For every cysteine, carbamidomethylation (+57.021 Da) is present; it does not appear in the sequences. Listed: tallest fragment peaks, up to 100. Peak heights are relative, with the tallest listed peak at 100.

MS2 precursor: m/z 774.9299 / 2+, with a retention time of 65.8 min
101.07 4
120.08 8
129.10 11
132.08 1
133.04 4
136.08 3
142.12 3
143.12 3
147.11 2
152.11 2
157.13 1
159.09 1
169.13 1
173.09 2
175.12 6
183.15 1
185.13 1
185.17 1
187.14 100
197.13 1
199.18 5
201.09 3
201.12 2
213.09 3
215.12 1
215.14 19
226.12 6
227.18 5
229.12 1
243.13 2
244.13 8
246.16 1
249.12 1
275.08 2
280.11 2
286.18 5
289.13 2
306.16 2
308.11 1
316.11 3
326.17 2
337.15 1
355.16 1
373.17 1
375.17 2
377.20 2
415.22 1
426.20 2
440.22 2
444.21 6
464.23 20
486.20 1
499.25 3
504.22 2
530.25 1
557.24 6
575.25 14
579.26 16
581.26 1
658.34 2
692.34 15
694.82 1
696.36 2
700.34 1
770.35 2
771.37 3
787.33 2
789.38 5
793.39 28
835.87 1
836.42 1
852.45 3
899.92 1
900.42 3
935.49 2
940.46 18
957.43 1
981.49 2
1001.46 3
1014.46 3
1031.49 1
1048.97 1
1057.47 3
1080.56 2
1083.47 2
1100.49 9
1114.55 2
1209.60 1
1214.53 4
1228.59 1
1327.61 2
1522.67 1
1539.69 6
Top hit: ILIEVEGVSYDIAK
Chance of being right: 45%
Competing matches: IIIEVEGVSYDIAK, 45%
The sequence fits with Ile and with Leu.
Neutral mass: 1547.845 Da
Peak identities under the best match:
y_1-H2O	129.10
imm. Y	136.08
y_1	147.11
a_2	199.18
y_2-NH3	201.12
b_2	227.18
y_6	696.36
y_8	852.45
y_9	981.49
y_10	1080.56
y_11	1209.60

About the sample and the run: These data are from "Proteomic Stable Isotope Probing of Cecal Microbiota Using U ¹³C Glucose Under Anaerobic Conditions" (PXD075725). Experimental condition: organism: mouse cecal microbiota; treatment: 100% U-13C glucose labelling; medium: deoxygenated M9 medium with 0.3 g/L sodium thioglycolate; setting: anaerobic incubation. Enzyme used for proteolysis: trypsin. Mass spectrometer: Orbitrap Fusion Lumos. Fragmentation method: HCD.